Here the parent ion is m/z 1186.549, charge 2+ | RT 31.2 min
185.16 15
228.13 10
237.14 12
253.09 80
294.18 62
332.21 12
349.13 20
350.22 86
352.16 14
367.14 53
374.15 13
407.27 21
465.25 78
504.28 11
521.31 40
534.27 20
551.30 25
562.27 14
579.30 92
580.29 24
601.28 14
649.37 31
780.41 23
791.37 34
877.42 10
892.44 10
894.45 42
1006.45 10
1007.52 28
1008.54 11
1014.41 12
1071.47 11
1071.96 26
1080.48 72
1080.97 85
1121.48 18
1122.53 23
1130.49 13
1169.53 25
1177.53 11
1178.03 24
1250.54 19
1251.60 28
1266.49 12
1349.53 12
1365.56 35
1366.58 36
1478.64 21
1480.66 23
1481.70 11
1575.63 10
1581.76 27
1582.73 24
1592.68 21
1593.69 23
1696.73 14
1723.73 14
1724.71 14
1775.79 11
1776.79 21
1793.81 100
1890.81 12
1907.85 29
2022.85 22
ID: IVHDNPDTNDEDINMQNLFK 0.99
Chemical formula: C100H154N28O37S
Calculated monoisotopic mass: 2371.0750 Da
Intensity explained: 77%
Backbone bonds with an ion: 17 of 19
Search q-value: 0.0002
Neutral mass: 2371.083 Da
Marked peaks:
185.16 15 a2
228.13 10 internal-IN
237.14 12 internal-VH
253.09 80 internal-HD
294.18 62 y2
332.21 12 b3-H2O
349.13 20 none
350.22 86 b3
352.16 14 internal-VHD
367.14 53 internal-HDN
374.15 13 internal-NMQ
407.27 21 y3
465.25 78 b4
504.28 11 y4-NH3
521.31 40 y4
534.27 20 none
551.30 25 a5
562.27 14 b5-NH3
579.30 92 b5
580.29 24 none
601.28 14 none
649.37 31 y5
780.41 23 y6
791.37 34 b7
877.42 10 y7-NH3
892.44 10 none
894.45 42 y7
1006.45 10 b9
1007.52 28 y8
1008.54 11 none
1014.41 12 none
1071.47 11 y18-H2O(2+)
1071.96 26 y18-NH3(2+)
1080.48 72 y18(2+)
1080.97 85 none
1121.48 18 b10
1122.53 23 none
1130.49 13 none
1169.53 25 none
1177.53 11 precursor-H2O(2+)
1178.03 24 precursor-NH3(2+)
1250.54 19 b11
1251.60 28 y10
1266.49 12 none
1349.53 12 none
1365.56 35 b12
1366.58 36 none
1478.64 21 b13
1480.66 23 y12
1481.70 11 none
1575.63 10 none
1581.76 27 none
1582.73 24 none
1592.68 21 b14
1593.69 23 b14 isotope
1696.73 14 y14
1723.73 14 b15
1724.71 14 none
1775.79 11 y15-H2O
1776.79 21 y15-NH3
1793.81 100 y15
1890.81 12 y16-NH3
1907.85 29 y16
2022.85 22 y17

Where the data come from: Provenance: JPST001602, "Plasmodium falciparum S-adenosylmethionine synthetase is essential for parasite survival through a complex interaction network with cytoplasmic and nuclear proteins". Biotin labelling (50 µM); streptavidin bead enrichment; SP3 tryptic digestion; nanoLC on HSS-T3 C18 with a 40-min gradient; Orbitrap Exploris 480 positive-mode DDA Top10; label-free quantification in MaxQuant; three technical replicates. Sample conditions: organism: Plasmodium falciparum; strain: NF54; extract: streptavidin pull-down of biotinylated proteins; method: nanoLC-MS/MS Orbitrap Exploris 480 DDA positive mode. Digestion: trypsin. Fragment ions were generated by HCD.